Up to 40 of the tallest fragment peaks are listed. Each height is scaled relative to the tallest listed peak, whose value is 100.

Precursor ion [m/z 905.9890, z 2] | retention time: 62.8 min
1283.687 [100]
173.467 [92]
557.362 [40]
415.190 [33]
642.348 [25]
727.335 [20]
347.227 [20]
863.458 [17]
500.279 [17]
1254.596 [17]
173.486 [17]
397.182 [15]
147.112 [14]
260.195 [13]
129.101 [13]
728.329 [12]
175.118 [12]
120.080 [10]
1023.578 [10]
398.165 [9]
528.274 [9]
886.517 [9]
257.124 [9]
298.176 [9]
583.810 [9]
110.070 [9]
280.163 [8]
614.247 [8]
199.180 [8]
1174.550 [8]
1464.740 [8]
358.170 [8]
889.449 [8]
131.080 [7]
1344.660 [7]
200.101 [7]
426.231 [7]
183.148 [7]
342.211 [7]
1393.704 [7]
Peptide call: SAAQGIPYHSEIPISLK
Estimated confidence: 99%
Theoretical neutral mass: 1809.9625 Da | Precursor mass error: +0.5 ppm | Backbone bonds with an ion: 9 of 16 | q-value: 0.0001 | Organism: Labeo rohita
Interpreted peaks: 147.11 is y1 +K, 260.20 is y2 +L, 347.23 is y3 +S, 557.36 is y5 +PI, 886.52 is y8 +SEI, 1023.58 is y9 +H, 1283.69 is y11 +PY, 642.35 is y11^2, 358.17 is b4, 415.19 is b5 +G, 528.27 is b6 +I, 1254.60 is b12, 1464.74 is b14 +PI, 129.10 is y1-H2O, 397.18 is b5-H2O, 398.17 is b5-NH3, 131.08 is a2, 500.28 is a6, 200.10 is internal AQ, 257.12 is internal AQG, 280.16 is internal PIS-H2O, 298.18 is internal PIS, 727.34 is internal PYHSEI, 110.07 is immonium H

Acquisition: The origin of the sample is Labeo rohita. The sample: material: intestine tissue; treatment: vehicle (PBS injection); time: 48 hours post infection. Protease for the digest: trypsin. Instrument: Orbitrap Fusion; fragmentation: HCD.